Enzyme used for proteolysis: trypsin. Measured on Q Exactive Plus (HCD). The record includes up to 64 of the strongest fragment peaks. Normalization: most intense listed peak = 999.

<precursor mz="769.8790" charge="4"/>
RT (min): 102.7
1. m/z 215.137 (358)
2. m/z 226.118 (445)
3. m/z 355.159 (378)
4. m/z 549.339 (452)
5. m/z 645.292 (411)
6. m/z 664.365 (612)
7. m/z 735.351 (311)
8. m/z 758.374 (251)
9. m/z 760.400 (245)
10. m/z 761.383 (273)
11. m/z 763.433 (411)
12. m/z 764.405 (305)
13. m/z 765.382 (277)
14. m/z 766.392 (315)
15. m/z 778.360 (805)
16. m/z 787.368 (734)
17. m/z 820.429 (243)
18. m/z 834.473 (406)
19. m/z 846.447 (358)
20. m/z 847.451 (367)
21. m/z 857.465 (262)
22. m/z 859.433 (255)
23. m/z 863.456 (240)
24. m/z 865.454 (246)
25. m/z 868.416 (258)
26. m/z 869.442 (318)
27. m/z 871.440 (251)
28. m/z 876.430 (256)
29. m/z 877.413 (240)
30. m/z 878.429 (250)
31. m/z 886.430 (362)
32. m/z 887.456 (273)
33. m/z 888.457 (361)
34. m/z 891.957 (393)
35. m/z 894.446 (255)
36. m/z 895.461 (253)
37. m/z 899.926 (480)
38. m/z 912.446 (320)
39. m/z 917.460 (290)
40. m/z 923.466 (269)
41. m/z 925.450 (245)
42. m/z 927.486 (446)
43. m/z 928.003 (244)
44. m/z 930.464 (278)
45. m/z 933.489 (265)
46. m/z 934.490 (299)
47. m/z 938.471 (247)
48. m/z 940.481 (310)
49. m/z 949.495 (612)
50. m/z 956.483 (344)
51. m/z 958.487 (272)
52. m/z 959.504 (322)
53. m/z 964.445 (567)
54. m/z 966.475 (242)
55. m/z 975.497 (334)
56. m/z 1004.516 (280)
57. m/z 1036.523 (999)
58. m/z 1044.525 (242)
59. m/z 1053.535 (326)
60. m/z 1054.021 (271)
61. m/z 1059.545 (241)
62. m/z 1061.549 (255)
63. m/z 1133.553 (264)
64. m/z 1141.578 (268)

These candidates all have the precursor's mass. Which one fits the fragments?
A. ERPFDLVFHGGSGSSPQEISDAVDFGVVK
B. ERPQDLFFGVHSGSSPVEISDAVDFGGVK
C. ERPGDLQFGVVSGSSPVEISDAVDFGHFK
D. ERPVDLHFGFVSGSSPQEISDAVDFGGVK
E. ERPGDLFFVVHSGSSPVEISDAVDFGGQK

A.

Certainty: 0.99
Identified fragments: internal PQE 355.159, y5 549.339, b5 645.292, y6 664.365, b14-NH3++ 735.351, b6 758.374, y7 763.433, precursor-H2O++++ 765.382, b15-H2O++ 778.360, b15++ 787.368, y8 834.473, b7 857.465, b17++ 899.926, y9 949.495, b18++ 964.445, b8 1004.516, y10 1036.523, b9 1141.578